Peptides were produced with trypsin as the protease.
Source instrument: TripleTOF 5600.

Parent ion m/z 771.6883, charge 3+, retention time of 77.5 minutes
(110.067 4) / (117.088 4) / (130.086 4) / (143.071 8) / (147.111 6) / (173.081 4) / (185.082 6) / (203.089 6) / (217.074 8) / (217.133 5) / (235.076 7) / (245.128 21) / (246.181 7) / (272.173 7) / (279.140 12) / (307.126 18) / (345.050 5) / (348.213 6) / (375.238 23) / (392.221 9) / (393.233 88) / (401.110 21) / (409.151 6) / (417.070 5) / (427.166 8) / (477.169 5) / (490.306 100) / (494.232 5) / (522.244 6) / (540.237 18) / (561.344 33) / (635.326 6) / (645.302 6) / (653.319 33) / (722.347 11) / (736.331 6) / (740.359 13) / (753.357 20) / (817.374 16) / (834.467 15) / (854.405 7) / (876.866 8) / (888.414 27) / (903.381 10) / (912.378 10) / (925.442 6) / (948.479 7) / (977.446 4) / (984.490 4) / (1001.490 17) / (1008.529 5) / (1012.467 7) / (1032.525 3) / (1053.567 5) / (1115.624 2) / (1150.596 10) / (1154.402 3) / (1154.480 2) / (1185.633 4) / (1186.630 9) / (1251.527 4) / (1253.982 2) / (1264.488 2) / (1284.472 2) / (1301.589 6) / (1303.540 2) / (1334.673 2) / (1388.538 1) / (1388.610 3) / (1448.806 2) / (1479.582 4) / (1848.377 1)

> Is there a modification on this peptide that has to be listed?
Yes. Reportable: trioxidation on C11 and carbamidomethylation on C15.

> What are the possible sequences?
- HSDSIISNASC[Trioxidation]TTNC[Carbamidomethyl]LAPFVK [0.90]

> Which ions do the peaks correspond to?
- 130.09: y1-17
- 147.11: y1
- 217.13: int. PF-28
- 245.13: int. PF
- 246.18: y2
- 375.24: y3-18
- 409.15: b4-18
- 490.31: y4
- 540.24: b5
- 561.34: y5
- 635.33: b6-18
- 653.32: b6
- 722.35: b7-18
- 740.36: b7
- 834.47: y7
- 854.41: b8
- 876.87: b16^2
- 903.38: b17-18^2
- 912.38: b17^2
- 925.44: b9
- 948.48: y8
- 1012.47: b10
- 1032.53: y9-17
- 1150.60: y10
- 1264.49: b12
- 1301.59: y11
- 1388.61: y12
- 1479.58: b14

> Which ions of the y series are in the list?
y1, y2, y4, y5, y7, y8, y10, y11 and y12.